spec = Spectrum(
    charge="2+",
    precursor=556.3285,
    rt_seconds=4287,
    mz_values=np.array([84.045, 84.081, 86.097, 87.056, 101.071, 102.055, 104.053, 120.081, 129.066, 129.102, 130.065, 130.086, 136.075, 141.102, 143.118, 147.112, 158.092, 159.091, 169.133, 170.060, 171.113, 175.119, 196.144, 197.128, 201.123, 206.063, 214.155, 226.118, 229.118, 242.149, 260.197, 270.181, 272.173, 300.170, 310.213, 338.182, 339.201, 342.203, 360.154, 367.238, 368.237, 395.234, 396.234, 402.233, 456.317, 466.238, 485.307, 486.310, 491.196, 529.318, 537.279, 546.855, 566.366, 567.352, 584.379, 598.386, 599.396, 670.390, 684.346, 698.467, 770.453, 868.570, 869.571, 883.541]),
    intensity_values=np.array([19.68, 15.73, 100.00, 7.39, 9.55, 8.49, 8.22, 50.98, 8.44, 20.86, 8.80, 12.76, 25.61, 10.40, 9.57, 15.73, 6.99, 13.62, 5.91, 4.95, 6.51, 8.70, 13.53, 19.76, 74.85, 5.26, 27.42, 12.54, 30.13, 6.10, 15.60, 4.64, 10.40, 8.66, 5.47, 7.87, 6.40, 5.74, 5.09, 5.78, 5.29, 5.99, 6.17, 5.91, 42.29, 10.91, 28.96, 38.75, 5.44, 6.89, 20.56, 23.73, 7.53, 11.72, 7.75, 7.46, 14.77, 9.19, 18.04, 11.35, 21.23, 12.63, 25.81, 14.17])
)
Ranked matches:
1. DILWQPVIK | 0.99
Mods: none | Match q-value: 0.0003 | From protein: Putative thiol:disulfide interchange protein DsbD (PBR_0506, D8DT12) | Protein positions: 209-217 | Organism: Segatella baroniae | Observed mass: 1110.642 Da
Ions assigned: 84.05 Imm-Q-NH3 | 84.08 Imm-K-NH3 | 86.10 Imm-L/I | 101.07 Imm-Q | 129.10 y1-H2O | 130.09 y1-NH3 | 147.11 y1 | 159.09 Imm-W | 201.12 a2 | 229.12 b2 | 260.20 y2 | 310.21 int(PVI) | 342.20 b3 | 456.32 y4 | 567.35 y5-NH3 | 584.38 y5 | 770.45 y6 | 883.54 y7

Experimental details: The sample is from Segatella baroniae B14. Protein extraction, SDS-PAGE, in-gel tryptic digest, STAGE tips; nano-LC (C18, 110 min gradient) on Q Exactive HF-X, label-free quantification with MaxQuant. Experimental condition: strain: B14; material: cells; medium: M2-B. Digestion: trypsin. Fragmentation mode: HCD.